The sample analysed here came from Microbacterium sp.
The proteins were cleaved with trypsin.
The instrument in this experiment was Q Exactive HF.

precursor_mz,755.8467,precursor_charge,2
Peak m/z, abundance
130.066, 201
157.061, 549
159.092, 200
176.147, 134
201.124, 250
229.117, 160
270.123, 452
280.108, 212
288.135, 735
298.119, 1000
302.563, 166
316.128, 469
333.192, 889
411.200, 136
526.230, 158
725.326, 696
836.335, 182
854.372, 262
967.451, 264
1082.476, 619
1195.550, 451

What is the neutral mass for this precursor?
1509.679 Da, found by subtracting 1.00728 from the m/z and multiplying the difference by 2.

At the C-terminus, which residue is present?
K = lysine.

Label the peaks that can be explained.
ion	m/z
y2 +WK	333.192
y5 +YND	725.326
y6 +E	854.372
y7 +I	967.451
y8 +D	1082.476
y9 +L	1195.550
b2 +EW	316.128
b2-H2O	298.119
b3-H2O	411.200
b4-H2O	526.230
a2	288.135
internal LD-CO	201.124
internal LD	229.117
immonium W	159.092

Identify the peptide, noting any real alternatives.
{"EWLDIEYNDWK": "confident"}